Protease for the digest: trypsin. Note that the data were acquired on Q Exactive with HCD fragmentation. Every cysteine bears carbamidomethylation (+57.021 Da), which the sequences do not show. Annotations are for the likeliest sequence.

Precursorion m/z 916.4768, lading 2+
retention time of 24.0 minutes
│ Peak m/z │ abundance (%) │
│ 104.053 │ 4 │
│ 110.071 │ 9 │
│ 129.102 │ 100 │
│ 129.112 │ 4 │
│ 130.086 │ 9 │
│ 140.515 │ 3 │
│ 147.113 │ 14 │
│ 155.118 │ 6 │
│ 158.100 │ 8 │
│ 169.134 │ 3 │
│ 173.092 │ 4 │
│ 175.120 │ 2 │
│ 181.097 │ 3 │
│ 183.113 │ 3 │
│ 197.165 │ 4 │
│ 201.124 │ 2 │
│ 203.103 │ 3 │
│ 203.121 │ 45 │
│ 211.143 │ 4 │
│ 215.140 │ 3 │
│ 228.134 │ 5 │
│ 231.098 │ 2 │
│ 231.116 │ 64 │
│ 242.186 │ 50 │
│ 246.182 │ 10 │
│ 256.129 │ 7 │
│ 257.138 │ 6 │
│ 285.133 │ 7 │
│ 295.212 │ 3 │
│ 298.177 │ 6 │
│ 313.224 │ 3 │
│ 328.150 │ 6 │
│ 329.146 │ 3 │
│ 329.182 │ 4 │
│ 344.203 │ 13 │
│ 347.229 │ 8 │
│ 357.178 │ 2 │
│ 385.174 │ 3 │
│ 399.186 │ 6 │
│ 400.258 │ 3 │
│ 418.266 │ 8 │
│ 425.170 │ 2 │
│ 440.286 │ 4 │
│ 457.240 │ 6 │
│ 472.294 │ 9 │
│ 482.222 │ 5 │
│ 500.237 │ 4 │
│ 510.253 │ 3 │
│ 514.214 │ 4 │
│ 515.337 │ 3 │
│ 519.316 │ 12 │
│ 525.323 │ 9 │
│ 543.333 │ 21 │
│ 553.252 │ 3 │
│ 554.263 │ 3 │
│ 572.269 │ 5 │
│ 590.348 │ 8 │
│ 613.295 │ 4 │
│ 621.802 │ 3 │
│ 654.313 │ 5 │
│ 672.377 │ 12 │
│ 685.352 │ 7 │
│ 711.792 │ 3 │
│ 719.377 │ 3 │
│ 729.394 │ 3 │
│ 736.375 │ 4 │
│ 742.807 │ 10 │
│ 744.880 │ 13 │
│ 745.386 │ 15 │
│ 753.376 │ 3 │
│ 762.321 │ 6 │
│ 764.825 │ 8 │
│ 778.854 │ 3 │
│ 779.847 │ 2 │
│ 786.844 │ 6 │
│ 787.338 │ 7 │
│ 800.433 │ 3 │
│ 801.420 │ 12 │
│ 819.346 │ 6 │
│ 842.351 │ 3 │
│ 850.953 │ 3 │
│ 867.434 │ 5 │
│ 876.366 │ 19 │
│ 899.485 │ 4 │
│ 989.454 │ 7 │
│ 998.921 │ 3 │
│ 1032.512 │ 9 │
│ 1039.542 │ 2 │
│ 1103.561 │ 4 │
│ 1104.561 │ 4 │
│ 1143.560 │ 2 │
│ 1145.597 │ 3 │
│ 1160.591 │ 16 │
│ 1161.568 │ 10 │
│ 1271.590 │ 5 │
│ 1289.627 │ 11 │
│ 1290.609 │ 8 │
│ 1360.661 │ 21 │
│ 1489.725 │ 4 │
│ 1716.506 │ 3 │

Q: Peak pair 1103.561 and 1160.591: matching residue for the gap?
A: The two peaks differ by 57.030; this matches glycine (G), residue mass 57.021.

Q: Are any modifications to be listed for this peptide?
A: No.

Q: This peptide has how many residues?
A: Length: 18 residues.

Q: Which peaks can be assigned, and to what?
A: y(1)-H2O at 129.102, b(2) at 231.116, internal LK at 242.186, a(2) at 203.121, y(14) at 1360.661, b(5) at 543.333, y(12) at 1160.591, y(15)^2 13C at 745.386, y(1) at 147.113, y(15)^2 at 744.880, b(3) at 344.203, y(5) at 519.316, b(6) at 672.377, y(16)^2 at 801.420, y(13) at 1289.627, y(2) at 246.182, b(5)-H2O at 525.323, y(10) at 1032.512, y(1)-NH3 at 130.086, b(4) at 472.294, y(4) at 418.266, y(6) at 590.348, y(3) at 347.229, internal PTEA at 399.186, internal PTE at 328.150, y(12)-NH3^2 at 572.269, y(13)-H2O at 1271.590, M immonium at 104.053, internal AT at 173.092, y(15)-NH3^2 at 736.375, b(12)-NH3^2 at 613.295, y(9)-H2O at 899.485, y(11) 13C at 1104.561, internal KAE at 329.182, internal PTEAT at 500.237, y(11) at 1103.561, internal TE-CO at 203.103, internal TV-H2O at 183.113, internal LKA at 313.224, a(5) at 515.337, y(17)^2 at 850.953, b(8) at 800.433, b(7) at 729.394, y(4)-H2O at 400.258, internal ADPT at 385.174, internal AEGA at 329.146, b(12)^2 at 621.802, internal TV at 201.124, internal TE at 231.098, y(12)-NH3 at 1143.560

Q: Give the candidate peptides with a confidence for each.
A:
  MVLKAEGADPTEATATVK (confidence 99%)

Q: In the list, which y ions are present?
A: y1, y2, y3, y4, y5, y6, y10, y11, y12, y13, y14, y15, y16 and y17.

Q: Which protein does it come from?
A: Apolipoprotein B-100 (LOC123723740, A0A1S3M8S7), residues 1012 to 1029; the same sequence is also encoded elsewhere (other genes: 1).

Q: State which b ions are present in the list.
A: b2, b3, b4, b5, b6, b7, b8 and b12.